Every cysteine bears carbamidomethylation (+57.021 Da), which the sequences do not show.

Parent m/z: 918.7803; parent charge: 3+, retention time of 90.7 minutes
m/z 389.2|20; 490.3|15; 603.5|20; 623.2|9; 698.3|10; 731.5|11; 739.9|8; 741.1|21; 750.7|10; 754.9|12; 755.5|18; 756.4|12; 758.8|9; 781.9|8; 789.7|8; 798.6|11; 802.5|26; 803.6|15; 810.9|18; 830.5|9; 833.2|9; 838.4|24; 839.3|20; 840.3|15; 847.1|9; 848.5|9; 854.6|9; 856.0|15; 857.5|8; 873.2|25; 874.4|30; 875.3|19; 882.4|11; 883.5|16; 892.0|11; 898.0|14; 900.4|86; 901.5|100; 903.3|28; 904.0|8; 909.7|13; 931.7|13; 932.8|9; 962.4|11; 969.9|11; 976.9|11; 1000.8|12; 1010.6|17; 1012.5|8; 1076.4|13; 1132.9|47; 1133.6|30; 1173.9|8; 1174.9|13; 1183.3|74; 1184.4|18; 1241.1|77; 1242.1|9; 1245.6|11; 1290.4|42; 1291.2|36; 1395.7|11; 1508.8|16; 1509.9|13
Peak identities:
- y3, 389.2
- y4, 490.3
- y5, 603.5
- b11++, 698.3
- y6, 731.5
- b12++, 754.9
- b13-H2O++, 789.7
- b13++, 798.6
- y7, 802.5
- y7 M+1, 803.6
- b14-H2O++, 847.1
- b14++, 856.0
- y15++, 873.2
- y8, 931.7
- y8 M+1, 932.8
- b16++, 976.9
- b8, 1010.6
- b17++, 1012.5
- b19++, 1132.9
- b20-H2O++, 1174.9
- b20++, 1183.3
- b21++, 1241.1
- b22++, 1290.4
- b11, 1395.7
- b12, 1508.8
- b12 M+1, 1509.9
Peptide: YCGQLQM(+15.99)IQEQISN(+0.98)LEAQITDVR - unlikely, 35%; or YCGQLQM(+15.99)IQEQ(+0.98)ISNLEAQITDVR - unlikely, 25%; or YCGQLQM(+15.99)IQ(+0.98)EQISNLEAQITDVR - unlikely, 15%; or something unlisted - unlikely, 25%
The doubt is over which residue is modified.
Neutral mass: 2753.319 Da

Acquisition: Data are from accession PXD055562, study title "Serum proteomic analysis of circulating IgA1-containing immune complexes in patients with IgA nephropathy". Sample source (organism): Homo sapiens. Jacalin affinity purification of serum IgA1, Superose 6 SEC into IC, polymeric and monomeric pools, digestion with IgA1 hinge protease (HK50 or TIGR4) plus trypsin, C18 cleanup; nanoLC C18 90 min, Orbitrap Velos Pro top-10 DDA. Sample details: material: blood serum. The proteins had been digested by trypsin. Instrument of acquisition: LTQ Orbitrap Velos. Fragments were measured at unit resolution, so match them within 0.5 m/z.